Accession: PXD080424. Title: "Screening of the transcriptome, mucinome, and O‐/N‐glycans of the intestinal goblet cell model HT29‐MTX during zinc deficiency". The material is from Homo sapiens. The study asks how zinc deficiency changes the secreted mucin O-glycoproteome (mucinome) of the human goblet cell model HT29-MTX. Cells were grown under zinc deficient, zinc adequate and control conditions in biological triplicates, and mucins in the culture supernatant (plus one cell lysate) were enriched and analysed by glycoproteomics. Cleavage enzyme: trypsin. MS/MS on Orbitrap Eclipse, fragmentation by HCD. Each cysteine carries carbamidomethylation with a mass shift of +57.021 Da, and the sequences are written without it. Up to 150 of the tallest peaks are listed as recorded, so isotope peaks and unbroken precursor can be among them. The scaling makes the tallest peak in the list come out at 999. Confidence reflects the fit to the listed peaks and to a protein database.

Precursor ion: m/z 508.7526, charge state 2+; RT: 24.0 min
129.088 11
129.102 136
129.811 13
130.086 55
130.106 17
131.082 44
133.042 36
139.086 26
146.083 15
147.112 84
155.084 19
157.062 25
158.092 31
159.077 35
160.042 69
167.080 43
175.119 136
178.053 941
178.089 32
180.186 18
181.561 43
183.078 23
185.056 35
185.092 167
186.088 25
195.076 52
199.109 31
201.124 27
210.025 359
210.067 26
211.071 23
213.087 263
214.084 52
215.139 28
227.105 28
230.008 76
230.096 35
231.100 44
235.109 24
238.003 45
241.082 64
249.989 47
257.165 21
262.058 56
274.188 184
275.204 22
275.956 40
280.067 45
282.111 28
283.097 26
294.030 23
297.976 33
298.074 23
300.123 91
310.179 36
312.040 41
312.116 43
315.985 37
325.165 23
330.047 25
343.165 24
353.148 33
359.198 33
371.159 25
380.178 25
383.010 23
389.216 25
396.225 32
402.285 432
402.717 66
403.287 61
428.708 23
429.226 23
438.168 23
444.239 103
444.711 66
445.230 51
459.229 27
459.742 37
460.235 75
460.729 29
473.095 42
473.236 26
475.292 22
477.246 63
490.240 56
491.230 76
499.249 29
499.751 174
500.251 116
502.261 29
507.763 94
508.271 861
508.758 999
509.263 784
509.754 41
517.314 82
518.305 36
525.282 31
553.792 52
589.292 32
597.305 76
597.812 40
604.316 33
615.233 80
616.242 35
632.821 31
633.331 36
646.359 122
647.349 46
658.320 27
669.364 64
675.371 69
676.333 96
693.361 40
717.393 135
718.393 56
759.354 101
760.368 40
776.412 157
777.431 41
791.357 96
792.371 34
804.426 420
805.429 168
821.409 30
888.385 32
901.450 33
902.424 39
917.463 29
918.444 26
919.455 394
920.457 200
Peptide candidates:
- PDSAEDVRK [99%]
Mods: none; Molecular formula: C41H69N13O17; Calculated monoisotopic mass: 1015.4934 Da; Precursor neutral mass: 1015.491 Da
Peaks accounted for:
* 147.112 = y1
* 402.285 = y3
* 517.314 = y4
* 646.359 = y5
* 717.393 = y6
* 359.198 = y6++
* 804.426 = y7
* 402.717 = y7++
* 919.455 = y8
* 460.235 = y8++
* 213.087 = b2
* 300.123 = b3
* 371.159 = b4
* 615.233 = b6
* 129.102 = y1-H2O
* 130.086 = y1-NH3
* 901.450 = y8-H2O
* 902.424 = y8-NH3
* 195.076 = b2-H2O
* 282.111 = b3-H2O
* 353.148 = b4-H2O
* 185.092 = a2
* 343.165 = a4
* 499.751 = p-H2O++
* 508.758 = p++
* 500.251 = internal-EDVR
* 130.106 = y1-H2O 13C
* 403.287 = y3 13C
* 509.263 = p++ 13C
* 616.242 = b6 13C
* 718.393 = y6 13C
* 805.429 = y7 13C
* 920.457 = y8 13C